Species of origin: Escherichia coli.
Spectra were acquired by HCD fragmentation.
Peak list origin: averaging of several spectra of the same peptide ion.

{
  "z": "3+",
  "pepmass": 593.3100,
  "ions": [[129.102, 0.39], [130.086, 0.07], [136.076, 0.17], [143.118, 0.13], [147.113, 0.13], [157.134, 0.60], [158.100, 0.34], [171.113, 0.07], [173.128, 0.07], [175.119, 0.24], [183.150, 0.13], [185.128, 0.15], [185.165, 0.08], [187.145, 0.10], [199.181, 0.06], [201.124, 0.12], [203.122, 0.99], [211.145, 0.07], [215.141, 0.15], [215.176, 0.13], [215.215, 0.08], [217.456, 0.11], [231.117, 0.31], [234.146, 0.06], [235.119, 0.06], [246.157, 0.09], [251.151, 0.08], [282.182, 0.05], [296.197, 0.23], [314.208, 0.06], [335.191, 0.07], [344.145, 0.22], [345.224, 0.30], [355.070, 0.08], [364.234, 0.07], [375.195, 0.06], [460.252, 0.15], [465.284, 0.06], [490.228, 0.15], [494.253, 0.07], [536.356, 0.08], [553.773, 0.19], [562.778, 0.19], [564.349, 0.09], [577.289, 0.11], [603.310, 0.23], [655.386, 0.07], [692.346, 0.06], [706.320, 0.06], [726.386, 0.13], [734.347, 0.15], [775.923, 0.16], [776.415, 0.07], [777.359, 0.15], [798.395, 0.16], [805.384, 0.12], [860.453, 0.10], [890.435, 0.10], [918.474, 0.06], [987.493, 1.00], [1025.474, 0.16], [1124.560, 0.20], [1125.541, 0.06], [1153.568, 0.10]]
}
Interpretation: GLKEFGVELAMLDEAR
How sure: good, 90%
Modified residues: none
Cleavages seen: 9 of 15
Protein's organism: Escherichia coli
Ion assignments: a(2) = 143.118; b(2) = 171.113; y(1) = 175.119; y(2) = 246.157; b(3)-17 = 282.182; y(3) = 375.195; y(4) = 490.228; y(5) = 603.310; y(6) = 734.347; y(7) = 805.384; b(8) = 860.453; y(8) = 918.474